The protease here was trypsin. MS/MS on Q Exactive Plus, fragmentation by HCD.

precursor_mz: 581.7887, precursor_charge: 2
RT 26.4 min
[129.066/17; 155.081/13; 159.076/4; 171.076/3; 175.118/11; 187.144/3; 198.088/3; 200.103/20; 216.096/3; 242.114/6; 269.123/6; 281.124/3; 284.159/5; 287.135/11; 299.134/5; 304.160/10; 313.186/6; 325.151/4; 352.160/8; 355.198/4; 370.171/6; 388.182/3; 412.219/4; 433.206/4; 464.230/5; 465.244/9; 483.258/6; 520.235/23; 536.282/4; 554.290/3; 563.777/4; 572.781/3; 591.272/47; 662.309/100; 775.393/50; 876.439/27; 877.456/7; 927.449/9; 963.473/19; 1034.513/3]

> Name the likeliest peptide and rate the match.
#1 AGASTLAASEER - very high

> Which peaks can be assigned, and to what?
129.066 [b2]; 159.076 [AS internal]; 175.118 [y1]; 198.088 [GAS-H2O internal]; 200.103 [b3]; 216.096 [GAS internal]; 269.123 [b4-H2O]; 287.135 [b4]; 304.160 [y2]; 370.171 [b5-H2O]; 388.182 [b5]; 433.206 [y3]; 483.258 [b6-H2O]; 520.235 [y4]; 554.290 [b7-H2O]; 572.781 [p-H2O++]; 591.272 [y5]; 662.309 [y6]; 775.393 [y7]; 876.439 [y8]; 963.473 [y9]; 1034.513 [y10]

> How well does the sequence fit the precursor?
m/z (calc) = 581.7886; error = +0.2 ppm.

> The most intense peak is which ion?
The ion y6 accounts for m/z 662.309: the last 6 residues (AASEER), charge 1+.

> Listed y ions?
y1, y2, y3, y4, y5, y6, y7, y8, y9 and y10.